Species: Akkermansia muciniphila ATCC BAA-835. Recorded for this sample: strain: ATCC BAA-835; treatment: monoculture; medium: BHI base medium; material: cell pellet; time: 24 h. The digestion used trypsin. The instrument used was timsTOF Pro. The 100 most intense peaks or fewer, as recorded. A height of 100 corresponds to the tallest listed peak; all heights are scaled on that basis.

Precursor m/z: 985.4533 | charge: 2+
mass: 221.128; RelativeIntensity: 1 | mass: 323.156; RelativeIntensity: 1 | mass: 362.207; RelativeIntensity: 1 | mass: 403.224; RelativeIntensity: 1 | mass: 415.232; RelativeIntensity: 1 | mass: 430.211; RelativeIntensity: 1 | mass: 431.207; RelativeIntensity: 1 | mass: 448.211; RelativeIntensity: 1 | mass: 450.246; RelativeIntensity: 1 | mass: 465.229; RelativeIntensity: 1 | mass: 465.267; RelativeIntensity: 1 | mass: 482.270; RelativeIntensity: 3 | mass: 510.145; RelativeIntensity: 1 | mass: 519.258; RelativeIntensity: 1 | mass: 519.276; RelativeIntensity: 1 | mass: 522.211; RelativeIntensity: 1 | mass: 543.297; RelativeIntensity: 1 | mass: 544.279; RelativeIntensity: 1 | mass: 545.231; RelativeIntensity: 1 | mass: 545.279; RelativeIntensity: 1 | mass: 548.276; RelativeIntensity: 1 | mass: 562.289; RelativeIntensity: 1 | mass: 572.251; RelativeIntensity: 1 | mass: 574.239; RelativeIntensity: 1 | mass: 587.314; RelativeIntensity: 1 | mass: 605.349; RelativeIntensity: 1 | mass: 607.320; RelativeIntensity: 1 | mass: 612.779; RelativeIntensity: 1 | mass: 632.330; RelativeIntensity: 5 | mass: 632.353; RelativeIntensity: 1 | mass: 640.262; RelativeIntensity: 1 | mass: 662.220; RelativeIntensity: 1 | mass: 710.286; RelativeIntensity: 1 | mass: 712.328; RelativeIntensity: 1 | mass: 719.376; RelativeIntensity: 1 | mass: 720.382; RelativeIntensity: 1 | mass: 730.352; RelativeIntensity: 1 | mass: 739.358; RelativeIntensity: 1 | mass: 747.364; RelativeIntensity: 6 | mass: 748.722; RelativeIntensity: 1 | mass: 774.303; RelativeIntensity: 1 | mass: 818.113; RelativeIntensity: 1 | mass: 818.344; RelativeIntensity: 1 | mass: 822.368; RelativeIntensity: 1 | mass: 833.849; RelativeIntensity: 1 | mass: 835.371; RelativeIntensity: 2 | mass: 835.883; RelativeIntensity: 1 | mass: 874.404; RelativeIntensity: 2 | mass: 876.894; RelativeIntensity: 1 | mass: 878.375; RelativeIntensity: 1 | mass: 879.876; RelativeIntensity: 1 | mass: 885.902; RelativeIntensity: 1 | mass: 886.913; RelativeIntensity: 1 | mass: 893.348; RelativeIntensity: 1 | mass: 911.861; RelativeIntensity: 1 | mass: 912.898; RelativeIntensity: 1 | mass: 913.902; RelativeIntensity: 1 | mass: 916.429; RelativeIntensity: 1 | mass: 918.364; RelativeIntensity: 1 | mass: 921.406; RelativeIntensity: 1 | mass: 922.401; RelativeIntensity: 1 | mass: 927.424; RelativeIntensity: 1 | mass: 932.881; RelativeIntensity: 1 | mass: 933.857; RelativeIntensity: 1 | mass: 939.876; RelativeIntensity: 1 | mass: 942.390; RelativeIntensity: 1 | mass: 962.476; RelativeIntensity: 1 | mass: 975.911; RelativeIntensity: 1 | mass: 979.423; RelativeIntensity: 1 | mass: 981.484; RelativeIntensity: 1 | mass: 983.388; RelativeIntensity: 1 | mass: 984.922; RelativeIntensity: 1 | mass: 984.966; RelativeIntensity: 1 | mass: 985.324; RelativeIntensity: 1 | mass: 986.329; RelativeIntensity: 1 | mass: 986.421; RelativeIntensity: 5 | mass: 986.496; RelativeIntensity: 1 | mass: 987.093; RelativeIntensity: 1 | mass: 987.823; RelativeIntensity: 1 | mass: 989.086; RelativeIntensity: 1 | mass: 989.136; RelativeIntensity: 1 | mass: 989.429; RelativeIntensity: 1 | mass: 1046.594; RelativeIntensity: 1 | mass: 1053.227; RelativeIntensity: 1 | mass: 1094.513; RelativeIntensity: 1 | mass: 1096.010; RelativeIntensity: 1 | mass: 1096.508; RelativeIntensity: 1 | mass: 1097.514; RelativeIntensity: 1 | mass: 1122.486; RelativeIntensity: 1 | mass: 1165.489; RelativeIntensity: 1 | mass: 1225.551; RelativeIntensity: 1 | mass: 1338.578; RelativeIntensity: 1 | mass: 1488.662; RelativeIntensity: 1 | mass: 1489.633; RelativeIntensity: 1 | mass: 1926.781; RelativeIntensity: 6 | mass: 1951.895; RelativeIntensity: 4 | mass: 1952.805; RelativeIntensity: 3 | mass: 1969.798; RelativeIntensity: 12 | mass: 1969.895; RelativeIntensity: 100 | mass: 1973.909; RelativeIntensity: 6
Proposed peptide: AQTFLADPHDNYDPTHK (confidence 90%)
Mods: none | Calculated monoisotopic mass: 1968.8966 Da | Mass error: -2.3 ppm | Explained intensity: 63% | Bond coverage: 8 of 16 | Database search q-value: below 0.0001 | Observed mass: 1968.892 Da
Interpreted peaks: 1969.90 [precursor], 747.36 [b7], 632.33 [b6], 482.27 [y4], 835.37 [y14^2], 874.40 [y7], 989.43 [y8], 885.90 [y15^2], 430.21 [b4-18], 876.89 [y15-18^2], 543.30 [b5-18], 544.28 [b5-17], 981.48 [b9], 448.21 [b4], 1338.58 [y11]